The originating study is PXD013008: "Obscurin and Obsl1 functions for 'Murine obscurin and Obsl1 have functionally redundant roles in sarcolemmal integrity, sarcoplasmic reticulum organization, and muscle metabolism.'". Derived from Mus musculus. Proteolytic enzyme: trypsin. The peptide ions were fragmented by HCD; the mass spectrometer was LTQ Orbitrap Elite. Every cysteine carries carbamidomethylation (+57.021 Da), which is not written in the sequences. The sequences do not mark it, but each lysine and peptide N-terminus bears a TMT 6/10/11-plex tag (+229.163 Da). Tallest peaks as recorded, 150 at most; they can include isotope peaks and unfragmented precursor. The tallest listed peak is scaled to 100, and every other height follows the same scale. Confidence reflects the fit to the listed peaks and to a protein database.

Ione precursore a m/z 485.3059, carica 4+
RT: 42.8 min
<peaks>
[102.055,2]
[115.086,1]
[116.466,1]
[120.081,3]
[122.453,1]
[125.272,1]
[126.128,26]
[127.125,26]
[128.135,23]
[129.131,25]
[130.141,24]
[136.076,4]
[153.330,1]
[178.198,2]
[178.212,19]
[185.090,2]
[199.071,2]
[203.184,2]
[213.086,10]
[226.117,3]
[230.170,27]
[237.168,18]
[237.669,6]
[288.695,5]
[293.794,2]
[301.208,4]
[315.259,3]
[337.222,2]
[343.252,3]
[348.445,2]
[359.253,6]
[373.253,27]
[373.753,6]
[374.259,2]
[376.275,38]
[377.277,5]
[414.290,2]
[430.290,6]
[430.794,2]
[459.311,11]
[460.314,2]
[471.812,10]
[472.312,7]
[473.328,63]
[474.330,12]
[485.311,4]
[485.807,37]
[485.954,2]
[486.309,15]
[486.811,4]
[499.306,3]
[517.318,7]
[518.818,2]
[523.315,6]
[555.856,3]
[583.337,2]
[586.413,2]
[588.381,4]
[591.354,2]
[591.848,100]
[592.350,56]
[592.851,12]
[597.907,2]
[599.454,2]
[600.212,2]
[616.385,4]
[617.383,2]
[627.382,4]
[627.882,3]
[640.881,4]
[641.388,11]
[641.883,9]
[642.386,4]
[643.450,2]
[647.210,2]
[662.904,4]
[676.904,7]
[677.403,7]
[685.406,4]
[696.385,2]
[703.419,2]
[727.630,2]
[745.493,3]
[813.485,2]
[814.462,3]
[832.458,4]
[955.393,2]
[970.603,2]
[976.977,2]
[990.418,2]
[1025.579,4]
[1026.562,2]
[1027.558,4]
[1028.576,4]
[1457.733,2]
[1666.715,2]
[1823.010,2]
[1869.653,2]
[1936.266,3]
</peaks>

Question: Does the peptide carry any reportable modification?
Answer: The answer is no.

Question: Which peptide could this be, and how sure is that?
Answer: {"ASKPQPDVALPK": "very high, 99%"}

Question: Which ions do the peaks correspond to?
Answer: reporter ion (126.128), reporter ion (127.125), reporter ion (128.135), reporter ion (129.131), reporter ion (130.141), internal PD-CO (185.090), internal PD (213.086), internal PQ (226.117), intact tag (230.170), y2²⁺ (237.168), y2²⁺ iso1 (237.669), b1 (301.208), y1-NH3 (359.253), b3²⁺ (373.253), b3²⁺ iso1 (373.753), y1 (376.275), y1 iso1 (377.277), y2 (473.328), y2 iso1 (474.330), b7-NH3²⁺ (583.337), y3 (586.413), b7²⁺ (591.848), b7²⁺ iso1 (592.350), b7²⁺ iso2 (592.851), b8²⁺ (641.388), b9²⁺ (676.904), b9²⁺ iso1 (677.403), b3 (745.493), b5 (970.603)

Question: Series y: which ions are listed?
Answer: y1, y2 and y3.

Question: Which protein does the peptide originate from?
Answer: PGC-1 and ERR-induced regulator in muscle protein 1 (Perm1, Q149B8), residues 296 to 307.

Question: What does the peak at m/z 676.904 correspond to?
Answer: The signal at m/z 676.904 corresponds to b9²⁺, namely the first 9 residues (ASKPQPDVA), charge 2+.

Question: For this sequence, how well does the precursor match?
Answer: Theoretical m/z 485.3052; mass error +1.4 ppm.